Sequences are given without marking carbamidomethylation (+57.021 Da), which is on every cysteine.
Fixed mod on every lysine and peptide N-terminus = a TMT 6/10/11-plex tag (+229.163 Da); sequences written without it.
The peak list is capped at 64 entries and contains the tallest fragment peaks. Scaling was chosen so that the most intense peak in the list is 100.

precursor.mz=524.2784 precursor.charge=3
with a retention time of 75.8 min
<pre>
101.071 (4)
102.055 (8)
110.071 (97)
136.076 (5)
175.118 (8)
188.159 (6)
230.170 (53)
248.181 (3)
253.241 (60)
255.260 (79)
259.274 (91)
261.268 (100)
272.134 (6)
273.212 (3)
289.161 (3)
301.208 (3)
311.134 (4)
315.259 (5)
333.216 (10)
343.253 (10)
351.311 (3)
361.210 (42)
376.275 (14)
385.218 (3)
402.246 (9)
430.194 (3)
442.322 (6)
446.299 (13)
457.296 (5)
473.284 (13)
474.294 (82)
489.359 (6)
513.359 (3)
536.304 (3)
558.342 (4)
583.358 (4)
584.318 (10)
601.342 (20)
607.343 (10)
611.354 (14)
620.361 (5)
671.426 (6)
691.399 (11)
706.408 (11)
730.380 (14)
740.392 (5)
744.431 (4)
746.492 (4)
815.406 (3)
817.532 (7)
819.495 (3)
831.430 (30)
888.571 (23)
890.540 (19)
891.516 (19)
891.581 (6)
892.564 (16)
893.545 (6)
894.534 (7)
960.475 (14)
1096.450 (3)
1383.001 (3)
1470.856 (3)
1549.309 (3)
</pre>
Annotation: 101.071 is imm. Q, 102.055 is imm. E, 110.071 is imm. H, 175.118 is y1, 230.170 is tag ion, 272.134 is y2-NH3, 289.161 is y2, 333.216 is a1, 361.210 is b1, 385.218 is y3-NH3, 402.246 is y3, 430.194 is int(TEQA), 446.299 is a2, 473.284 is y4, 474.294 is b2, 583.358 is a3, 584.318 is y5-NH3, 601.342 is y5, 611.354 is b3, 730.380 is y6, 740.392 is b4, 831.430 is y7, 960.475 is y8
Assignment: MLHETEQALNR (99%)
Calculated monoisotopic mass: 1569.8136 Da; Explained intensity: 44%; Cleavages seen: 10 of 10; Protein match: Coiled-coil domain-containing protein 40 (MGAL_10B003440, A0A8B6EYH3); Order taken from the database: none

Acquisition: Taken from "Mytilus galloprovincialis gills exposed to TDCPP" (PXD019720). The sample originates from Mytilus galloprovincialis. Experimental condition: run type: fraction series; material: gills; mixed conditions: control, solvent control (acetone) and TDCPP 10 µg/L at 7 and 28 days; extract: high pH reversed-phase peptide fraction; fraction: fraction 6. Protein cleavage by trypsin. Instrument used: LTQ Orbitrap Elite.